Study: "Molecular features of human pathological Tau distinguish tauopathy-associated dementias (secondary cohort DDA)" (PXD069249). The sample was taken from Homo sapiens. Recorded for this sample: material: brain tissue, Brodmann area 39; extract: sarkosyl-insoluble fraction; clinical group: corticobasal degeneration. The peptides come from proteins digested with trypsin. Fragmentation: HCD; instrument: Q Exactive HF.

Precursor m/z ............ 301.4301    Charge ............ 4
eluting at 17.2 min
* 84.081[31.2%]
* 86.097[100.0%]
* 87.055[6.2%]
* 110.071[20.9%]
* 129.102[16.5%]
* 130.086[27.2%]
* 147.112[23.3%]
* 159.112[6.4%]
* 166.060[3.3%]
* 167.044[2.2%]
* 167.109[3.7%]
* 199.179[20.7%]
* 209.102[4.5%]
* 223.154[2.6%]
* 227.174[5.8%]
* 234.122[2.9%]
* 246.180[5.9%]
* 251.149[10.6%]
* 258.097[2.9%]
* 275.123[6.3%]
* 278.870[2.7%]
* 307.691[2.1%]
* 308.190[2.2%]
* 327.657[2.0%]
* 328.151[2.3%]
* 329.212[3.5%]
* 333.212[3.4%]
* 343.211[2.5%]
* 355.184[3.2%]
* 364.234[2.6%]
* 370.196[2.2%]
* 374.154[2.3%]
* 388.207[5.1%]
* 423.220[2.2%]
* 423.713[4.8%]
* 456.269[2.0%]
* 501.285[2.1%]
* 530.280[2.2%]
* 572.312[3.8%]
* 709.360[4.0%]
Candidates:
#1 ILLHHAANSVK, probability 0.99
Modifications: none; Chemical formula: C54H91N17O14; Theoretical neutral mass: 1201.6931 Da; Share of listed intensity explained: 87%; Bonds covered: 6 of 10; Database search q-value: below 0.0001; Protein: Succinate-semialdehyde dehydrogenase, mitochondrial (ALDH5A1, P51649); Residues the ladder does not order: L3-H5, A7-N8
Annotation:
* 84.081[31.2%] = immonium K-NH3
* 86.097[100.0%] = immonium L/I
* 87.055[6.2%] = immonium N
* 110.071[20.9%] = immonium H
* 129.102[16.5%] = y1-H2O
* 130.086[27.2%] = y1-NH3
* 147.112[23.3%] = y1
* 159.112[6.4%] = n/a
* 166.060[3.3%] = n/a
* 167.044[2.2%] = n/a
* 167.109[3.7%] = y3++
* 199.179[20.7%] = a2
* 209.102[4.5%] = int(HA)
* 223.154[2.6%] = int(LH-CO)
* 227.174[5.8%] = b2
* 234.122[2.9%] = n/a
* 246.180[5.9%] = y2
* 251.149[10.6%] = int(LH)
* 258.097[2.9%] = n/a
* 275.123[6.3%] = int(HH)
* 278.870[2.7%] = n/a
* 307.691[2.1%] = b5++
* 308.190[2.2%] = n/a
* 327.657[2.0%] = n/a
* 328.151[2.3%] = n/a
* 329.212[3.5%] = n/a
* 333.212[3.4%] = y3
* 343.211[2.5%] = b6++
* 355.184[3.2%] = y7-NH3++
* 364.234[2.6%] = int(LLH)
* 370.196[2.2%] = n/a
* 374.154[2.3%] = n/a
* 388.207[5.1%] = int(LHH)
* 423.220[2.2%] = y8-H2O++
* 423.713[4.8%] = y8-NH3++
* 456.269[2.0%] = n/a
* 501.285[2.1%] = n/a
* 530.280[2.2%] = n/a
* 572.312[3.8%] = n/a
* 709.360[4.0%] = y7-NH3